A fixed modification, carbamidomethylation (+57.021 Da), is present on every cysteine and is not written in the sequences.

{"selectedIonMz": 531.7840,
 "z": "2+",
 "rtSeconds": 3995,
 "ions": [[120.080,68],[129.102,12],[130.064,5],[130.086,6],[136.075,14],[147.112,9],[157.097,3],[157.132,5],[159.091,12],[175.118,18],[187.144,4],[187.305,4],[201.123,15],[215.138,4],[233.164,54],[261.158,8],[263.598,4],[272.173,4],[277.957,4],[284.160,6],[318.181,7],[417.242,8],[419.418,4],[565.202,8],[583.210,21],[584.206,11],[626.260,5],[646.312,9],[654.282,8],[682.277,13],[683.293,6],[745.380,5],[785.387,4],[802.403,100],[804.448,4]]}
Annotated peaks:
y1 +R	175.118
y6	745.380
y7 +G	802.403
b2 +FI	261.158
b3 +G	318.181
b4 +V	417.242
b6 +ND	646.312
y7-NH3	785.387
a2	233.164
GV-CO internal	129.102
GV internal	157.097
imm(F)	120.080
Peptide call: FIGVNDLER (secure)
Modified residues: none | Precursor error: +2.7 ppm | Intensity explained: 63% | Bonds covered: 5 of 8 | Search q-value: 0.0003 | Protein match: Collectin-10 (COLEC10, Q9Y6Z7) | Position in protein: 208-216 | Organism: Homo sapiens | Measured neutral mass: 1061.553 Da | Specificity: one end was not made by the enzyme

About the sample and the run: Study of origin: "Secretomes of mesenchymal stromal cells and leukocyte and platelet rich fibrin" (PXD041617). Sample source (organism): Homo sapiens. The study compares the secreted proteome of human bone marrow mesenchymal stromal cells with that of leukocyte- and platelet-rich fibrin, an established growth-factor therapy, in the context of wound healing and regeneration. Conditioned media from three donors per group were analysed by label-free quantitative proteomics, with an additional pooled sample per group. Sample details: material: L-PRF conditioned medium; extract: conditioned medium, 3 kDa ultrafiltration. The sample was digested using trypsin. Acquisition details: instrument LTQ Orbitrap Elite, fragmentation HCD.